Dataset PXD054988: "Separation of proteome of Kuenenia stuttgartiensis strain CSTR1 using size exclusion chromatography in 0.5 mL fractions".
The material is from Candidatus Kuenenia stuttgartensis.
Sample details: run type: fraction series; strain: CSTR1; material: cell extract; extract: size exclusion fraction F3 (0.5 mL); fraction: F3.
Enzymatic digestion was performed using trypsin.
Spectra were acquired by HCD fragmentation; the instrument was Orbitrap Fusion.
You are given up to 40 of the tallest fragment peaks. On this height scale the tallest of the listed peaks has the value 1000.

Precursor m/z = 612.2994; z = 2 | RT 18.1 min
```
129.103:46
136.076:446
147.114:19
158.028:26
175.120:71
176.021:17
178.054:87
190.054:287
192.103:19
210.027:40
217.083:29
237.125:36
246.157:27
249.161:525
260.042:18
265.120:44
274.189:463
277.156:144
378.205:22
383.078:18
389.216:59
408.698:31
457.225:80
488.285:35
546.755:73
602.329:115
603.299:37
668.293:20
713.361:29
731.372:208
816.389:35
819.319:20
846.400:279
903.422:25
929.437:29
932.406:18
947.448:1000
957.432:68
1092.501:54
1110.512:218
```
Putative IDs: {"IYTDENVDVR": 0.99}
Mods: none
Monoisotopic mass: 1222.5830 Da
Matched intensity: 82%
Backbone bonds with an ion: 9 of 9
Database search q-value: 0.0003
From protein: DUF5615 domain-containing protein (KsCSTR_48910, A0A6G7GXE4)
Protein positions: 6-15
Taxon: Kuenenia stuttgartiensis
Measured neutral mass: 1222.584 Da
Order taken from the database: none
Ions assigned: y8 = 947.448 | a2 = 249.161 | y2 = 274.189 | imm. Y = 136.076 | y7 = 846.400 | y9 = 1110.512 | y6 = 731.372 | b2 = 277.156 | y5 = 602.329 | y9-18^2+ = 546.755 | y1 = 175.120 | y3 = 389.216 | y9-18 = 1092.501 | YT internal = 265.120 | prec-18^2+ = 603.299 | YT-28 internal = 237.125 | y4 = 488.285 | y8-18 = 929.437 | TD internal = 217.083 | y6-18 = 713.361 | b3 = 378.205 | b8-18 = 932.406